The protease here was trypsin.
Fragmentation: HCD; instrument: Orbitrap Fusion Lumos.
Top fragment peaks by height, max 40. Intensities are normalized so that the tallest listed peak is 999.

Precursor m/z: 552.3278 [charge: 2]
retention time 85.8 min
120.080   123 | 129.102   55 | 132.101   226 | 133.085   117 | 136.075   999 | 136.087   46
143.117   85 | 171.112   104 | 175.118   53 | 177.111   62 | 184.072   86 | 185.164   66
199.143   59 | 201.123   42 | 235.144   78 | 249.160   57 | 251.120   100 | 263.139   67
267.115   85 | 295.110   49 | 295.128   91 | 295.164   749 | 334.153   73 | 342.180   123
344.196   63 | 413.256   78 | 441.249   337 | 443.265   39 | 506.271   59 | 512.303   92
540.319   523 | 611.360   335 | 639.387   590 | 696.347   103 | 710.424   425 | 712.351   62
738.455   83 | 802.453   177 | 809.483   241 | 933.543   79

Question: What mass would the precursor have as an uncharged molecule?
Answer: 1102.641 Da [(m/z − 1.00728) × 2].

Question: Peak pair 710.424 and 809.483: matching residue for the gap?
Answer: They sit 99.059 apart, and that matches valine (V) (residue mass 99.068).

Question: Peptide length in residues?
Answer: 10 residues.

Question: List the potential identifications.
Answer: VAPPFVVVYL (almost certain)

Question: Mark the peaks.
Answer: 120.080 Imm-F, 132.101 y1, 136.075 Imm-Y, 143.117 a2, 171.112 b2, 199.143 int. VV, 235.144 int. VY-CO, 263.139 int. VY, 295.164 y2, 342.180 int. PPF, 344.196 int. PFV, 441.249 int. PPFV, 443.265 int. PFVV, 540.319 int. PPFVV, 611.360 b6, 639.387 int. PPFVVV, 710.424 b7, 809.483 b8, 933.543 y8

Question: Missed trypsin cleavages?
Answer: None present.

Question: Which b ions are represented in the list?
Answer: b2, b6, b7 and b8.

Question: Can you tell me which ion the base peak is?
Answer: Peak m/z 136.075 -> Imm-Y: the immonium ion of tyrosine.